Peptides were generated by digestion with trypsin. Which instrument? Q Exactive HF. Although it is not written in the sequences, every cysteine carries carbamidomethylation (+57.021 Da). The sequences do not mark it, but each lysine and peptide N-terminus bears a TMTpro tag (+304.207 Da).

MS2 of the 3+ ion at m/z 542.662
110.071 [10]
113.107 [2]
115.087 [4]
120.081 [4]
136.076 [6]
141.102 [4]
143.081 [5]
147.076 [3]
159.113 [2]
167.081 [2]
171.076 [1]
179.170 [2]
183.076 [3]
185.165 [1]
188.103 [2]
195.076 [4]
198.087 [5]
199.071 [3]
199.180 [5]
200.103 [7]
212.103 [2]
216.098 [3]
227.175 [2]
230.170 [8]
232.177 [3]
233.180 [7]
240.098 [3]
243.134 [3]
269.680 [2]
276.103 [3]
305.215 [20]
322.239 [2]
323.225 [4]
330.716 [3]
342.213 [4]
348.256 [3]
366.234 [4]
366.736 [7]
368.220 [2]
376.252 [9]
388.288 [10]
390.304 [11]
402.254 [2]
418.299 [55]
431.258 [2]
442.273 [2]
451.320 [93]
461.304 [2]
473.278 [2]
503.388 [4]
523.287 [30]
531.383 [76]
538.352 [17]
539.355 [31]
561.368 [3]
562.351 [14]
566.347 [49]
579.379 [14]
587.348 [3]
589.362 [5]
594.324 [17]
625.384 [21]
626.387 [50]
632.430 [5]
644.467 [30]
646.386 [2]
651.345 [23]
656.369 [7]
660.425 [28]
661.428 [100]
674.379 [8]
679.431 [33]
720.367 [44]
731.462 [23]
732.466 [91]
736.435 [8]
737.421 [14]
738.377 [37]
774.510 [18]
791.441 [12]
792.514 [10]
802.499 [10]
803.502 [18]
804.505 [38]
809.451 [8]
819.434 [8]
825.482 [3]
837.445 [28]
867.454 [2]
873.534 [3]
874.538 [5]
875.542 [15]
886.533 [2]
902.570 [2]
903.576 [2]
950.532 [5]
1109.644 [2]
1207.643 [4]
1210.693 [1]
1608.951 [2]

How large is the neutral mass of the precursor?
1624.964 Da. Working: subtract the proton mass 1.00728 from the m/z, then multiply by 3.

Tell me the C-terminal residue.
Lysine, symbol K.

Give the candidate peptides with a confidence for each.
LLEAAAQSSK
Conf.: near certain

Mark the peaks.
mz,ion
269.68,y(2)++
305.22,cleaved tag
368.22,y(4)-H2O++
390.30,a(1)
418.30,b(1)
451.32,y(1)
503.39,a(2)
531.38,b(2)
538.35,y(2)
625.38,y(3)
632.43,a(3)
660.43,b(3)
731.46,b(4)
774.51,a(5)
802.50,b(5)
873.53,b(6)